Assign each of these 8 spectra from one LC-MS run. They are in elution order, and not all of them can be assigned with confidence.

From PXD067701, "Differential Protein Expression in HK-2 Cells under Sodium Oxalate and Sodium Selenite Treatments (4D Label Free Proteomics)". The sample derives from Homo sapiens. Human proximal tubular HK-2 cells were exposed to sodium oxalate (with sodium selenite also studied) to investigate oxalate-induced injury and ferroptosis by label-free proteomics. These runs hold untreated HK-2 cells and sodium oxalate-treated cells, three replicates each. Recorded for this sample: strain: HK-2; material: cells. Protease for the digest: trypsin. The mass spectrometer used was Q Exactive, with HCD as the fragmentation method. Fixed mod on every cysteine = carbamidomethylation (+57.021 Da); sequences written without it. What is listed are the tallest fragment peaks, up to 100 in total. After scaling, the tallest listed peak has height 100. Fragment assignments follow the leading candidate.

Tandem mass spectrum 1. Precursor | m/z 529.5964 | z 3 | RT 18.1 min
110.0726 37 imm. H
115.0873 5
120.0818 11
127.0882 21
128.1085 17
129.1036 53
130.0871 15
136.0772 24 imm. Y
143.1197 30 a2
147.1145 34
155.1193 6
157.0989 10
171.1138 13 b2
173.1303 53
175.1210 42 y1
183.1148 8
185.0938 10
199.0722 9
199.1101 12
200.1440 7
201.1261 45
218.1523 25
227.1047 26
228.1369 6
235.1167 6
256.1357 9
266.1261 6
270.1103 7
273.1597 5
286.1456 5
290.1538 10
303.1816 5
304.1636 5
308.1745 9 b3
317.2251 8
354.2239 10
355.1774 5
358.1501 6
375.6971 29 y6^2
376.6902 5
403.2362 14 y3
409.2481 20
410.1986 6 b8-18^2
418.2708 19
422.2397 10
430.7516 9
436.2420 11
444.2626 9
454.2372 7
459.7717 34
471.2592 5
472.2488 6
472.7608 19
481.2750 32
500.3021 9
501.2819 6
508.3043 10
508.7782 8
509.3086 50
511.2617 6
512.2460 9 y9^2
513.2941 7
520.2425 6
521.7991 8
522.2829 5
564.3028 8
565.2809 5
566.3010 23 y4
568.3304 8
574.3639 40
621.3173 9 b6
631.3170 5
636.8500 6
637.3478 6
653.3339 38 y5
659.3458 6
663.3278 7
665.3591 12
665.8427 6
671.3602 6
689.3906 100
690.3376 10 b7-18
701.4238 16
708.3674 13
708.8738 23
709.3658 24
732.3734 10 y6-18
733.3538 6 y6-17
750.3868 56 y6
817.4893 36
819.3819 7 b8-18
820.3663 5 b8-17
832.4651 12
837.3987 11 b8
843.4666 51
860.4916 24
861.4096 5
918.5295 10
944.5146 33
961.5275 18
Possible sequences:
1. GLHQQGSEPSYLDR [confident, 99%]
PTMs: none
Calculated mass: 1585.7485 Da
Explained intensity: 24%
Cleavages seen: 9 of 13
From protein: WD repeat-containing protein 18 (WDR18, Q9BV38)

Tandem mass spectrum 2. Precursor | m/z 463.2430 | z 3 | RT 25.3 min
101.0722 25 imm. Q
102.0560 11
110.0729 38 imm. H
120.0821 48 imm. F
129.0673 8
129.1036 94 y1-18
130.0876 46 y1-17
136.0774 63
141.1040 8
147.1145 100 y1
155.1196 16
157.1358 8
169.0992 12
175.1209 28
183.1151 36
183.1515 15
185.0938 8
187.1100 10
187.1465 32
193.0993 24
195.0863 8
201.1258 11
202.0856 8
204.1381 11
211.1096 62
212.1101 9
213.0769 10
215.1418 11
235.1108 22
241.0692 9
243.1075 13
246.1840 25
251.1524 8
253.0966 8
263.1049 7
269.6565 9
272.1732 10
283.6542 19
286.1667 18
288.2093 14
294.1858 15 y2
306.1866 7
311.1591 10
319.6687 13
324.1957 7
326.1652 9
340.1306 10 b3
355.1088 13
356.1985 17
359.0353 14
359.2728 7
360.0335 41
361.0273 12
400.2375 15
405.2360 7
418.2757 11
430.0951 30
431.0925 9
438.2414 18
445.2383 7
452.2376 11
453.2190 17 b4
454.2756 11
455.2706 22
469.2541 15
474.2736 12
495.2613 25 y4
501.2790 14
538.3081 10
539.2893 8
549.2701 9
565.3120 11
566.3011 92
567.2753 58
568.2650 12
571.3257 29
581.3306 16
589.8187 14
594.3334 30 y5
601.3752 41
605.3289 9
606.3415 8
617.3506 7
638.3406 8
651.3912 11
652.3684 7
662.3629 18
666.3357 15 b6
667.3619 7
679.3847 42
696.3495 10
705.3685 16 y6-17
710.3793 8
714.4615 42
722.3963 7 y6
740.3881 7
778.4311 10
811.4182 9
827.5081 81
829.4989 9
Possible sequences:
1. DSHLNVQVSNFK [confident, 99%]
PTMs: none
Calculated mass: 1386.6892 Da
Explained intensity: 24%
Cleavages seen: 7 of 11
From protein: Protein LYRIC (MTDH, Q86UE4)

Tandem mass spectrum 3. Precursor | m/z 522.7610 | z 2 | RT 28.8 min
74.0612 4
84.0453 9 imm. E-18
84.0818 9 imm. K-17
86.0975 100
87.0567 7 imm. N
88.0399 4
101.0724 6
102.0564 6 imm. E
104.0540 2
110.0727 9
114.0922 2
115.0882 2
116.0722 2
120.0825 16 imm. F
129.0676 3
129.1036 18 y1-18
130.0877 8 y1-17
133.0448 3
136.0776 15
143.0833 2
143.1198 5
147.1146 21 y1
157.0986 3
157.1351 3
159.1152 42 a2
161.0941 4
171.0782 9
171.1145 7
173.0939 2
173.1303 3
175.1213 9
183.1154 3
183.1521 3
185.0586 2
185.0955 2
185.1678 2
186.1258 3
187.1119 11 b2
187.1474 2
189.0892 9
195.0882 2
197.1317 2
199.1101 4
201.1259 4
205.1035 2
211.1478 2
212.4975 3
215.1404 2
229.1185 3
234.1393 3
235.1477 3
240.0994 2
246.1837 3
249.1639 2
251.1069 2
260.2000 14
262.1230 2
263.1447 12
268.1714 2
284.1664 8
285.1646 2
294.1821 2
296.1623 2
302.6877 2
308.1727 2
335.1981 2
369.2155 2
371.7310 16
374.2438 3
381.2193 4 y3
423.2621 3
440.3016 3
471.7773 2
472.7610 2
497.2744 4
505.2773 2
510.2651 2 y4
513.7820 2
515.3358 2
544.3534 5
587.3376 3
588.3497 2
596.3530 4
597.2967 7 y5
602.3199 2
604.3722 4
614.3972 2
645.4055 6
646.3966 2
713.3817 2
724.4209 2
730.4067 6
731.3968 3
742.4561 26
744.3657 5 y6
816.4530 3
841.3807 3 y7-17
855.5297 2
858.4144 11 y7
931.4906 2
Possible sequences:
1. SVNFSEFSK [fairly confident, 95%]
PTMs: none
Calculated mass: 1043.4924 Da
Explained intensity: 29%
Cleavages seen: 6 of 8
From protein: High mobility group protein B1 (HMGB1, P09429)

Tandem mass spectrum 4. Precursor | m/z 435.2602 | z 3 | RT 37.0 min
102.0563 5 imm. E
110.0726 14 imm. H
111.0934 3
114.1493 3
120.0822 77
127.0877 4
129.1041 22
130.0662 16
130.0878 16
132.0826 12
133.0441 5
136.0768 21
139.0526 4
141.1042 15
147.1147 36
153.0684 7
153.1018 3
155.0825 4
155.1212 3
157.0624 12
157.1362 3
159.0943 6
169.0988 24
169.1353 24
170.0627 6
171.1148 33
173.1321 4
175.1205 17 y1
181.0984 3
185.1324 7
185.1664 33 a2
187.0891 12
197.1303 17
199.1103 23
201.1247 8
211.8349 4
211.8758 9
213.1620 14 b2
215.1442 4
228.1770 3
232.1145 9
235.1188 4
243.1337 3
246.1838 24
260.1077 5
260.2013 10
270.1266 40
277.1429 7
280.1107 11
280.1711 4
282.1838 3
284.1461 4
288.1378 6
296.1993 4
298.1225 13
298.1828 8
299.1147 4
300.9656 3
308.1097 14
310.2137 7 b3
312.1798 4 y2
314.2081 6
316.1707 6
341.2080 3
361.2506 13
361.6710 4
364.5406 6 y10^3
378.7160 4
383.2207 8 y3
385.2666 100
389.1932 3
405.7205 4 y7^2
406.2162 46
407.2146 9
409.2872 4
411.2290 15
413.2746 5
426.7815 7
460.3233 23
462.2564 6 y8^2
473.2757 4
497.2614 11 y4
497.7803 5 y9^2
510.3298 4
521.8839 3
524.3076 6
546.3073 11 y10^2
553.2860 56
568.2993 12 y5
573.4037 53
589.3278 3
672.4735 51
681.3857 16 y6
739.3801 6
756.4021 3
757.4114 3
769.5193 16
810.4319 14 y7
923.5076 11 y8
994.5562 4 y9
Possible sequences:
1. IVPALEIANAHR [fairly confident, 90%]
PTMs: none
Calculated mass: 1302.7408 Da
Explained intensity: 16%
Cleavages seen: 10 of 11
From protein: 60 kDa heat shock protein, mitochondrial (HSPD1, P10809)

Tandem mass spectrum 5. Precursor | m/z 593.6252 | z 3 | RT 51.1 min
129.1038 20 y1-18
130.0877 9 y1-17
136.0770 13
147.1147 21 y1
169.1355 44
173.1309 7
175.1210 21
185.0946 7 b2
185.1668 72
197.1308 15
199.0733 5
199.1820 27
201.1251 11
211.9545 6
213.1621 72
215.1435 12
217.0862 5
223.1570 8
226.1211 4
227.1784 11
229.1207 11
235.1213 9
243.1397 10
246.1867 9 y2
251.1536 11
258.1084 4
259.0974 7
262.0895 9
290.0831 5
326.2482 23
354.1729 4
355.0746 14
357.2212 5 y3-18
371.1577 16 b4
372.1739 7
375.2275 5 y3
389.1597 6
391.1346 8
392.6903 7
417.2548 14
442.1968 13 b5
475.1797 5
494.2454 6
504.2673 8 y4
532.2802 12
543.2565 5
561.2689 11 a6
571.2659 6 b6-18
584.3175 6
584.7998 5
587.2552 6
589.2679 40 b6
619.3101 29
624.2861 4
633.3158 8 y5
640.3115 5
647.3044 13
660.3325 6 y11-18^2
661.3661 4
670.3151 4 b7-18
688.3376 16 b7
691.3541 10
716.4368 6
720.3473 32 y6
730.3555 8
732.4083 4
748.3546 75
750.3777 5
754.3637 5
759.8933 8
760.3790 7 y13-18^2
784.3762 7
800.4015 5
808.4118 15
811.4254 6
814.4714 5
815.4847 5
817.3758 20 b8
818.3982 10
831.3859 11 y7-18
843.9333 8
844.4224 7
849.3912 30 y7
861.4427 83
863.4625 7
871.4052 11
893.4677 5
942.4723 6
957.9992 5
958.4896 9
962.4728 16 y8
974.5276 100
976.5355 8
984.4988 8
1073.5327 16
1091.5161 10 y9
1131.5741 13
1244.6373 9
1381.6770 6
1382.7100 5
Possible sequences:
1. PSGEAFVELESEEEVK [confident, 99%]
PTMs: none
Calculated mass: 1777.8258 Da
Explained intensity: 24%
Cleavages seen: 13 of 15
From protein: Heterogeneous nuclear ribonucleoprotein H2 (HNRNPH2, P55795)

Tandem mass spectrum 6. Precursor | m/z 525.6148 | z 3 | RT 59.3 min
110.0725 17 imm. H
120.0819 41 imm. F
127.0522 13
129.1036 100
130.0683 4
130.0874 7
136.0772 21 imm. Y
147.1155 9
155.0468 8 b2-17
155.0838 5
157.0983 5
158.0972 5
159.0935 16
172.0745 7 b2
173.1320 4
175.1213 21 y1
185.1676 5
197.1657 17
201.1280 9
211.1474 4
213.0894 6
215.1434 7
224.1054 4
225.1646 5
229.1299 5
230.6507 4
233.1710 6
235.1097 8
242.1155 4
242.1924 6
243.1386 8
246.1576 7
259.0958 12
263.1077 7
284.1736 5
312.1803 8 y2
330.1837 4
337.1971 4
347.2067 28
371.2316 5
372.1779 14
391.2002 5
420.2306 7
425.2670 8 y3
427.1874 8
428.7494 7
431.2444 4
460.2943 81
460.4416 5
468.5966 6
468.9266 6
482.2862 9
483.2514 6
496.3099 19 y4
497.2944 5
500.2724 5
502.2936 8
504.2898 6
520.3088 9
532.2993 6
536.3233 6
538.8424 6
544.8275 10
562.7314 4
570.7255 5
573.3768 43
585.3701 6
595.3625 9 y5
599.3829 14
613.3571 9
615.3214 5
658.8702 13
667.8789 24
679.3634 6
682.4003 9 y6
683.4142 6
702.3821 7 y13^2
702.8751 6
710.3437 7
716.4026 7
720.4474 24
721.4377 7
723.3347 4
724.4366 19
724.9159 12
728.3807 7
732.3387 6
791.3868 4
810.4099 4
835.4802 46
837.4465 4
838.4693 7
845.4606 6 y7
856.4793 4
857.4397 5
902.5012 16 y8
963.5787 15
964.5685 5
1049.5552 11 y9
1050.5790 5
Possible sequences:
1. GNPGSLFGYSVALHR [fairly confident, 95%]
PTMs: none
Calculated mass: 1573.8001 Da
Explained intensity: 19%
Cleavages seen: 10 of 14
From protein: Integrin alpha-3 (ITGA3, P26006)

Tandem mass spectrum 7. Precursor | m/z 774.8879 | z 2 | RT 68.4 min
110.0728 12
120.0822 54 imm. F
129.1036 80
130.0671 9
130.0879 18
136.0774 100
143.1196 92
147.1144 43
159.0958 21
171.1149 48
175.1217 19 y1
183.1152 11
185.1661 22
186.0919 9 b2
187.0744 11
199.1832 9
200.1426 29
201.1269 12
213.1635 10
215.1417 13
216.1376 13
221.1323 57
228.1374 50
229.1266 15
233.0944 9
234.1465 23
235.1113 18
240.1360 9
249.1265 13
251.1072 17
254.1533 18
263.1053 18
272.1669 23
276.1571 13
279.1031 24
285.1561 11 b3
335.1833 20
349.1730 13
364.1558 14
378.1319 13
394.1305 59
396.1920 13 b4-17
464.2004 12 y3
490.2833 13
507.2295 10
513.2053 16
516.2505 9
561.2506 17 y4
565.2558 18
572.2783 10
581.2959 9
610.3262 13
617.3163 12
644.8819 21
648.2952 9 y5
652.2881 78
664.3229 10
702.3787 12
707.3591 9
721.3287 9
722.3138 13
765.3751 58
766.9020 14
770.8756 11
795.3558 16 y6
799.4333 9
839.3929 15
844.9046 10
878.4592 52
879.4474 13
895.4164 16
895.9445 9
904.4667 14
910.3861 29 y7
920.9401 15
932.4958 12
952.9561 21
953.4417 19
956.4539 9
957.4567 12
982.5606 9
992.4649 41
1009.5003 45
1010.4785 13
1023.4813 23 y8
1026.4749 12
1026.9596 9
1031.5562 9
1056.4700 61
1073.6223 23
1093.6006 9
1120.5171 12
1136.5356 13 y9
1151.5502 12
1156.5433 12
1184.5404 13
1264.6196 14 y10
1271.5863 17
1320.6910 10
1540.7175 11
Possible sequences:
1. QGVQLIDFSPCER [leaning, 80%]

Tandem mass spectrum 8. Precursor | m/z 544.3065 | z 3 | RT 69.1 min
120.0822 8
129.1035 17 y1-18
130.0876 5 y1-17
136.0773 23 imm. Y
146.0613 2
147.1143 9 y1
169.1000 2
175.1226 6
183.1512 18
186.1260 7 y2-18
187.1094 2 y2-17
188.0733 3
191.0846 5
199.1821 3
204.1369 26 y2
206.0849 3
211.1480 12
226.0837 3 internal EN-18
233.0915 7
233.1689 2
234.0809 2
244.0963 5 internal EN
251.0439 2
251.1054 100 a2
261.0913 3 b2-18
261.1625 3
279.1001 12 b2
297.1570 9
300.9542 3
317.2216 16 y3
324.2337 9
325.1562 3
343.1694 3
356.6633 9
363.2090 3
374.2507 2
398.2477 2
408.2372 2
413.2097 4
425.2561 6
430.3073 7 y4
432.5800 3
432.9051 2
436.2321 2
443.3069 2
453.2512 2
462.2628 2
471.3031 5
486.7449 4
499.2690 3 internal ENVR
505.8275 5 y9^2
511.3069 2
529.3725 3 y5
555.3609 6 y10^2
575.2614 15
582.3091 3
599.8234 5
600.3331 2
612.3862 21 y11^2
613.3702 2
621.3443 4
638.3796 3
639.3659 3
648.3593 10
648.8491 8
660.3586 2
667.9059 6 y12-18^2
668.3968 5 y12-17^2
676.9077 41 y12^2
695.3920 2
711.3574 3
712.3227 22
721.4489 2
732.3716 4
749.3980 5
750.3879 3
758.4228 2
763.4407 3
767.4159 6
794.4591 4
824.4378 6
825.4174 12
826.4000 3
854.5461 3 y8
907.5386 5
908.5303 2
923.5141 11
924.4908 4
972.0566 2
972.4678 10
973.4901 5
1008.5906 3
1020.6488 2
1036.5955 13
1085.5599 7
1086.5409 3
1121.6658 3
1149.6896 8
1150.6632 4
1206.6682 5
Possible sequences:
1. DYENVRPDIVLLGK [confident, 99%]
PTMs: none
Calculated mass: 1629.8726 Da
Explained intensity: 47%
Cleavages seen: 10 of 13
From protein: Ornithine aminotransferase, mitochondrial (OAT, P04181)